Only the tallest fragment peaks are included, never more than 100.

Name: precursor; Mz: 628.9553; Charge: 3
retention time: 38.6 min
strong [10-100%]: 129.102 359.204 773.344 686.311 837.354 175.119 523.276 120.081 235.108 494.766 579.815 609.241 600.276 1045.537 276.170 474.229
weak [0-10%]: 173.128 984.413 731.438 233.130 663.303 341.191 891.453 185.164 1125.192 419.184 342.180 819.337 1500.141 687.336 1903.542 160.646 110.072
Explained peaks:
- y1, 175.119
- y3, 359.204
- y4, 474.229
- y6, 686.311
- y7, 773.344
- b5, 609.241
- b7, 837.354
- b7^2, 419.184
- b8, 984.413
- b10^2, 600.276
- y3-H2O, 341.191
- y3-NH3, 342.180
- b7-H2O, 819.337
- internal FK, 276.170
- F immonium, 120.081
What it could be:
- SGK[Carboxymethyl]YDLDFKSPDDPSR 60%
- [Carboxymethyl]-SGKYDLDFKSPDDPSR 5%
Precursor neutral mass: 1883.844 Da

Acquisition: In terms of species, the sample is from Homo sapiens. Sample conditions: run type: fraction series; material: kidney cortex biopsy, pooled; fraction: gel slice 14. For digestion, trypsin was used. Run on Q Exactive HF.